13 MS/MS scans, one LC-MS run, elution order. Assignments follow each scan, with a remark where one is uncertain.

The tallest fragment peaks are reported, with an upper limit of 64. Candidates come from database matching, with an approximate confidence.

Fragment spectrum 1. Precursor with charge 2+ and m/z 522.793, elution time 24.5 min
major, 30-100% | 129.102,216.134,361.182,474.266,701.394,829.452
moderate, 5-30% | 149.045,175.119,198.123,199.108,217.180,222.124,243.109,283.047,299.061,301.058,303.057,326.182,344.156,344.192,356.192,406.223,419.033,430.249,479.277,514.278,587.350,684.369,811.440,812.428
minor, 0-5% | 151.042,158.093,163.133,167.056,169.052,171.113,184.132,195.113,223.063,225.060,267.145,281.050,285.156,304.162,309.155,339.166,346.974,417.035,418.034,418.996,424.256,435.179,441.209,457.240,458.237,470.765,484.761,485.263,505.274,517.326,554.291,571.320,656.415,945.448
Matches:
1) SKQNLIGER	0.99
Peaks accounted for:
- 175.119: y(1)
- 304.162: y(2)
- 361.182: y(3)
- 474.266: y(4)
- 587.350: y(5)
- 701.394: y(6)
- 829.452: y(7)
- 479.277: y(8)^2
- 216.134: b(2)
- 344.192: b(3)
- 458.237: b(4)
- 571.320: b(5)
- 158.093: y(1)-NH3
- 344.156: y(3)-NH3
- 457.240: y(4)-NH3
- 684.369: y(6)-NH3
- 811.440: y(7)-H2O
- 812.428: y(7)-NH3
- 406.223: y(7)-H2O^2
- 470.765: y(8)-NH3^2
- 198.123: b(2)-H2O
- 199.108: b(2)-NH3
- 326.182: b(3)-H2O
- 441.209: b(4)-NH3
- 554.291: b(5)-NH3
- 514.278: precursor-NH3^2
- 171.113: internal IG
- 243.109: internal QN
- 356.192: internal QNL

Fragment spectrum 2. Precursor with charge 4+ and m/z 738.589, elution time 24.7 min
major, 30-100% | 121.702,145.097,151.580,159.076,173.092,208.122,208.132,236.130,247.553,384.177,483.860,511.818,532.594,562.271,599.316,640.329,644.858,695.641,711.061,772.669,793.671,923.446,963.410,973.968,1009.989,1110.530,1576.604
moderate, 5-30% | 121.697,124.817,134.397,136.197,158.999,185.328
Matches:
1) TAASGEESSNATSEAASEKKEGTEPPTER	0.60
2) other	0.40
Peaks accounted for:
- 599.316: y(5)
- 923.446: y(17)^2
- 973.968: y(18)^2
- 173.092: b(2)
- 145.097: a(2)

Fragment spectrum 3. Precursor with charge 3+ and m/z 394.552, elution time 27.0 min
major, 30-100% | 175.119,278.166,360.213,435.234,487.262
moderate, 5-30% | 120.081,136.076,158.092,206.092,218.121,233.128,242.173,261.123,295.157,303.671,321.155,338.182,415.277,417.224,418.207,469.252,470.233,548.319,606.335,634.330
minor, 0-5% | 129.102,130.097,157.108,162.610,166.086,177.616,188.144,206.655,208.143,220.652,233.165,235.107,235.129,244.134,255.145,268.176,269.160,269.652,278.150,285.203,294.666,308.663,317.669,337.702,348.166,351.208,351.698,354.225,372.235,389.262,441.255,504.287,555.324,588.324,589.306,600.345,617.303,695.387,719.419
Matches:
1) RKSDFIPYR	0.99
Peaks accounted for:
- 175.119: y(1)
- 338.182: y(2)
- 435.234: y(3)
- 218.121: y(3)^2
- 548.319: y(4)
- 695.387: y(5)
- 285.203: b(2)
- 372.235: b(3)
- 487.262: b(4)
- 244.134: b(4)^2
- 634.330: b(5)
- 317.669: b(5)^2
- 157.108: y(1)-H2O
- 158.092: y(1)-NH3
- 321.155: y(2)-NH3
- 417.224: y(3)-H2O
- 418.207: y(3)-NH3
- 268.176: b(2)-NH3
- 354.225: b(3)-H2O
- 177.616: b(3)-H2O^2
- 469.252: b(4)-H2O
- 470.233: b(4)-NH3
- 235.129: b(4)-H2O^2
- 617.303: b(5)-NH3
- 308.663: b(5)-H2O^2
- 606.335: a(5)
- 233.128: internal PY-CO
- 261.123: internal PY
- 120.081: immonium F
- 136.076: immonium Y

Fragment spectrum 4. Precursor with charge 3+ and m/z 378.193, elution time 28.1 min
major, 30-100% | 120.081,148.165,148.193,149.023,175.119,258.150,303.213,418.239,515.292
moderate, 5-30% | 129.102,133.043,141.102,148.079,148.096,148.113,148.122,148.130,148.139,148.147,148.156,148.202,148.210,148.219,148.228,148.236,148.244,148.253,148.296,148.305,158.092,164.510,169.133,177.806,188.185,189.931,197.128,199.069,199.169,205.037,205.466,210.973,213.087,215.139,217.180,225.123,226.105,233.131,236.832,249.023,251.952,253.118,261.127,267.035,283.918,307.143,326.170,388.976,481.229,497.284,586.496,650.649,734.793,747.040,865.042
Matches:
1) M[Oxidation]LELDPDKR	0.98
Peaks accounted for:
- 175.119: y(1)
- 303.213: y(2)
- 418.239: y(3)
- 515.292: y(4)
- 258.150: y(4)^2
- 261.127: b(2)
- 158.092: y(1)-NH3
- 497.284: y(4)-H2O
- 197.128: b(2)-CH4SO
- 326.170: b(3)-CH4SO
- 233.131: a(2)

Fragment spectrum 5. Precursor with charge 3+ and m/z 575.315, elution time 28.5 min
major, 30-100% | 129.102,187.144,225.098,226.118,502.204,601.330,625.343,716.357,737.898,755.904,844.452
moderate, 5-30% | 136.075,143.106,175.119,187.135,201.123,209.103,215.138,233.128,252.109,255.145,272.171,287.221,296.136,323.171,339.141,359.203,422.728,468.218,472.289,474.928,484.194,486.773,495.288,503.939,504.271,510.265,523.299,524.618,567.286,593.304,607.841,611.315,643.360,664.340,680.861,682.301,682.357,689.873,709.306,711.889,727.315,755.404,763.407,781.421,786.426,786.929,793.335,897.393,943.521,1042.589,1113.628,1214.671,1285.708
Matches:
1) TISHATAVVKDEISPR	0.99
Peaks accounted for:
- 175.119: y(1)
- 272.171: y(2)
- 359.203: y(3)
- 472.289: y(4)
- 601.330: y(5)
- 716.357: y(6)
- 844.452: y(7)
- 422.728: y(7)^2
- 943.521: y(8)
- 1042.589: y(9)
- 1113.628: y(10)
- 1214.671: y(11)
- 607.841: y(11)^2
- 1285.708: y(12)
- 643.360: y(12)^2
- 711.889: y(13)^2
- 474.928: y(13)^3
- 755.404: y(14)^2
- 503.939: y(14)^3
- 215.138: b(2)
- 510.265: b(5)
- 611.315: b(6)
- 682.357: b(7)
- 781.421: b(8)
- 255.145: y(2)-NH3
- 593.304: b(6)-H2O
- 664.340: b(7)-H2O
- 763.407: b(8)-H2O
- 187.144: a(2)
- 201.123: internal IS
- 209.103: internal HA
- 225.098: internal SH
- 296.136: internal SHA
- 504.271: y(14)^3 M+1
- 755.904: y(14)^2 M+1

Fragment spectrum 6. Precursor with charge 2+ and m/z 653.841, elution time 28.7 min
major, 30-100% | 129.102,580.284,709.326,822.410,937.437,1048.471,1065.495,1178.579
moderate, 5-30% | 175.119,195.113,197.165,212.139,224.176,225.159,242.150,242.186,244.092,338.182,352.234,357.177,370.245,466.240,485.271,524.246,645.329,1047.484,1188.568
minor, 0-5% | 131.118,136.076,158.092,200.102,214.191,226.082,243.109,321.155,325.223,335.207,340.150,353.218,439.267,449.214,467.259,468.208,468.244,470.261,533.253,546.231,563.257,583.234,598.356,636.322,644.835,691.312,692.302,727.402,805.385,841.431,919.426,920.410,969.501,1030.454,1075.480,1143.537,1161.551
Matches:
1) KLAGLSESSVC[Carbamidomethyl]R	0.90
Peaks accounted for:
- 175.119: y(1)
- 937.437: y(8)
- 1065.495: y(10)
- 533.253: y(10)^2
- 1178.579: y(11)
- 242.186: b(2)
- 370.245: b(4)
- 158.092: y(1)-NH3
- 919.426: y(8)-H2O
- 920.410: y(8)-NH3
- 1047.484: y(10)-H2O
- 1048.471: y(10)-NH3
- 524.246: y(10)-H2O^2
- 1161.551: y(11)-NH3
- 224.176: b(2)-H2O
- 225.159: b(2)-NH3
- 352.234: b(4)-H2O
- 353.218: b(4)-NH3
- 214.191: a(2)
- 644.835: precursor-H2O^2
- 645.329: precursor-NH3^2
- 242.150: internal LAG

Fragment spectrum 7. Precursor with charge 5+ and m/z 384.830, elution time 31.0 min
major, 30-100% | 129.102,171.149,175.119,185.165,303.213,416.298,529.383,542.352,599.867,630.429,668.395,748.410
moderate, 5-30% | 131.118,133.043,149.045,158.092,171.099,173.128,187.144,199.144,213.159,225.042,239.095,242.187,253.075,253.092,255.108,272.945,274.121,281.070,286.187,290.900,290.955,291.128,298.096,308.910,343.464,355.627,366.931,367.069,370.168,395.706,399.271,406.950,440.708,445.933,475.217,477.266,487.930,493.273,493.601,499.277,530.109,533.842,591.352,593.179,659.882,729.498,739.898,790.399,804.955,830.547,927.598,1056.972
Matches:
1) LVVLC[Carbamidomethyl]HDRPTVTLLKR	0.99
Peaks accounted for:
- 175.119: y(1)
- 303.213: y(2)
- 416.298: y(3)
- 529.383: y(4)
- 630.429: y(5)
- 729.498: y(6)
- 830.547: y(7)
- 927.598: y(8)
- 542.352: y(9)^2
- 599.867: y(10)^2
- 668.395: y(11)^2
- 445.933: y(11)^3
- 748.410: y(12)^2
- 499.277: y(12)^3
- 804.955: y(13)^2
- 213.159: b(2)
- 158.092: y(1)-NH3
- 286.187: y(2)-NH3
- 399.271: y(3)-NH3
- 533.842: y(9)-NH3^2
- 591.352: y(10)-NH3^2
- 659.882: y(11)-NH3^2
- 739.898: y(12)-NH3^2
- 185.165: a(2)
- 171.149: internal VV-CO
- 199.144: internal VV
- 242.187: internal LK
- 253.092: internal HD
- 274.121: internal LC[Carbamidomethyl]
- 298.096: internal C[Carbamidomethyl]H
- 133.043: immonium C(cam)

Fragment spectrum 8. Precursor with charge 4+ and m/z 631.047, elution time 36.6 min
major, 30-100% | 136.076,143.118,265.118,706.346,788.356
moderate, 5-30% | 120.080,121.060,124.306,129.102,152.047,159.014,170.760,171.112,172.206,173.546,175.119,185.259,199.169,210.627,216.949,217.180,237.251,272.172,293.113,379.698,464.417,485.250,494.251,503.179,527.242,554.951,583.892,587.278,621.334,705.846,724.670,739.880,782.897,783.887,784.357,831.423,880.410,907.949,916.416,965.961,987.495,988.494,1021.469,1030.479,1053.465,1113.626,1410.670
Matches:
1) AVYEEDFEKPFLHQSSEFYR	0.90
Peaks accounted for:
- 175.119: y(1)
- 485.250: y(3)
- 788.356: y(6)
- 916.416: y(7)
- 1053.465: y(8)
- 527.242: y(8)^2
- 1410.670: y(11)
- 705.846: y(11)^2
- 907.949: y(14)^2
- 784.357: y(18)^3
- 171.112: b(2)
- 1021.469: y(16)-NH3^2
- 143.118: a(2)
- 265.118: internal YE-CO
- 293.113: internal YE
- 120.080: immonium F
- 136.076: immonium Y

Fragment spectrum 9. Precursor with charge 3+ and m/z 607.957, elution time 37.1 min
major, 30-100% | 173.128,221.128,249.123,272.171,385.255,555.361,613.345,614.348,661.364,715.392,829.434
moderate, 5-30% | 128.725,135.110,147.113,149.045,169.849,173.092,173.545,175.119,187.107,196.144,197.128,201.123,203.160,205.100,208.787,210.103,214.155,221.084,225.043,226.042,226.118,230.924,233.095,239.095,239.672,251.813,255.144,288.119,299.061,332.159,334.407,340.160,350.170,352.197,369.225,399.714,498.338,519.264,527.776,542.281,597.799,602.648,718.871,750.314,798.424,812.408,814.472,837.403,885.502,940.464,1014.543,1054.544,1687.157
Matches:
1) TFTMTGEPQNC[Carbamidomethyl]GILPR	0.99
Peaks accounted for:
- 175.119: y(1)
- 272.171: y(2)
- 385.255: y(3)
- 498.338: y(4)
- 555.361: y(5)
- 715.392: y(6)
- 829.434: y(7)
- 1054.544: y(9)
- 527.776: y(9)^2
- 249.123: b(2)
- 350.170: b(3)
- 255.144: y(2)-NH3
- 812.408: y(7)-NH3
- 940.464: y(8)-NH3
- 519.264: y(9)-NH3^2
- 332.159: b(3)-H2O
- 750.314: b(7)-H2O
- 221.128: a(2)
- 205.100: internal TM-CO
- 226.118: internal PQ
- 233.095: internal TM
- 288.119: internal TGE
- 340.160: internal PQN

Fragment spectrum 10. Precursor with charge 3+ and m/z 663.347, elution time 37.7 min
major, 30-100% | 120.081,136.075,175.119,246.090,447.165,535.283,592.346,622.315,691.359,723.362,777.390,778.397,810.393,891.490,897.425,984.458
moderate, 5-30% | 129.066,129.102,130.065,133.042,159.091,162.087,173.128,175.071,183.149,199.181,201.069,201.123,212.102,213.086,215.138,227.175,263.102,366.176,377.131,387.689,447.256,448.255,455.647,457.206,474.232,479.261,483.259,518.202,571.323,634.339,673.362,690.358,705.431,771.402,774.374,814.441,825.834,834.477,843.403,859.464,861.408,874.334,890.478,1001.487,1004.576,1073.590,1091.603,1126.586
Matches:
1) LIDHLLEGLSSSTSSSVSR	0.99
Peaks accounted for:
- 175.119: y(1)
- 448.255: y(4)
- 535.283: y(5)
- 622.315: y(6)
- 723.362: y(7)
- 810.393: y(8)
- 897.425: y(9)
- 984.458: y(10)
- 227.175: b(2)
- 479.261: b(4)
- 592.346: b(5)
- 705.431: b(6)
- 834.477: b(7)
- 891.490: b(8)
- 1004.576: b(9)
- 1091.603: b(10)
- 1073.590: b(10)-H2O
- 199.181: a(2)
- 173.128: internal LS-CO
- 175.071: internal SS
- 201.123: internal LS
- 366.176: internal IDH

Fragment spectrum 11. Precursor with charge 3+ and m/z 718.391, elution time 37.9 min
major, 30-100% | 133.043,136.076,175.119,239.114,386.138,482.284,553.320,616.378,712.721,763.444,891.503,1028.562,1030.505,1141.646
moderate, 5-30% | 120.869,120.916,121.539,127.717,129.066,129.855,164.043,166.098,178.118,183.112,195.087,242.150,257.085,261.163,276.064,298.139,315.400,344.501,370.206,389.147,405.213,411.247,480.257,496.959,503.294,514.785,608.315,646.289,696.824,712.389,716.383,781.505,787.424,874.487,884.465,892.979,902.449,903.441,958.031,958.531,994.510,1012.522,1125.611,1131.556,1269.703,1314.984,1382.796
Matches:
1) HTLQQYLQLHQFLTQVR	0.99
Peaks accounted for:
- 175.119: y(1)
- 503.294: y(4)
- 616.378: y(5)
- 763.444: y(6)
- 891.503: y(7)
- 1028.562: y(8)
- 514.785: y(8)^2
- 1141.646: y(9)
- 1269.703: y(10)
- 1382.796: y(11)
- 958.031: y(15)^2
- 239.114: b(2)
- 480.257: b(4)
- 608.315: b(5)
- 884.465: b(7)
- 1012.522: b(8)
- 1125.611: b(9)
- 892.979: y(14)-NH3^2
- 994.510: b(8)-H2O
- 712.389: precursor-H2O^3
- 712.721: precursor-NH3^3
- 242.150: internal LQ
- 370.206: internal LQQ
- 405.213: internal QYL
- 136.076: immonium Y
- 958.531: y(15)^2 M+1

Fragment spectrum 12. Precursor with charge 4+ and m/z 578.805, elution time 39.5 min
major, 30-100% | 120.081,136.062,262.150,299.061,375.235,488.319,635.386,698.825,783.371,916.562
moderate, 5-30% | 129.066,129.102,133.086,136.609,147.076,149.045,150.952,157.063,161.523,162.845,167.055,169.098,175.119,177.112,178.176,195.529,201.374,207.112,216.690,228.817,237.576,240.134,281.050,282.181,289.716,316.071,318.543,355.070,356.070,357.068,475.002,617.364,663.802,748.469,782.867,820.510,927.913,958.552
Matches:
1) SSQLFHTNLC[Carbamidomethyl]HAPALFLLSR	0.90
Peaks accounted for:
- 175.119: y(1)
- 262.150: y(2)
- 375.235: y(3)
- 488.319: y(4)
- 635.386: y(5)
- 748.469: y(6)
- 916.562: y(8)
- 698.825: b(12)^2
- 782.867: b(14)^2
- 157.063: b(2)-H2O
- 783.371: b(7)-H2O
- 147.076: a(2)
- 169.098: internal AP
- 240.134: internal APA
- 282.181: internal PAL
- 120.081: immonium F

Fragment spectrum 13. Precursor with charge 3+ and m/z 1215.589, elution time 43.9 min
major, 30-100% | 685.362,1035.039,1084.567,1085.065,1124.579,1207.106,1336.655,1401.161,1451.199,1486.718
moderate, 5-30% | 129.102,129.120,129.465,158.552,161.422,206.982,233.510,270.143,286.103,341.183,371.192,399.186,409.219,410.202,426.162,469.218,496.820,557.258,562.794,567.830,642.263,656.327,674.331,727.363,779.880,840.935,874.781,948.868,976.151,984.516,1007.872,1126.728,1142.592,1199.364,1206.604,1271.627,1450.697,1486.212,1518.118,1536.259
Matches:
1) ESSLSAVAVEMEEDVTSSLNTLLDARPDSATPGPR	0.90
Peaks accounted for:
- 685.362: y(7)
- 1124.579: y(11)
- 562.794: y(11)^2
- 840.935: y(16)^2
- 984.516: y(19)^2
- 1035.039: y(20)^2
- 1084.567: y(21)^2
- 1206.604: y(23)^2
- 1336.655: y(25)^2
- 1401.161: y(26)^2
- 1450.697: y(27)^2
- 1486.212: y(28)^2
- 674.331: b(7)
- 409.219: y(4)-NH3
- 286.103: b(3)-H2O
- 399.186: b(4)-H2O
- 557.258: b(6)-H2O
- 656.327: b(7)-H2O
- 727.363: b(8)-H2O
- 270.143: internal ATP
- 1085.065: y(21)^2 M+1
- 1207.106: y(23)^2 M+1
- 1451.199: y(27)^2 M+1

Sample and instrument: The protease used was trypsin. Source instrument: Orbitrap Fusion.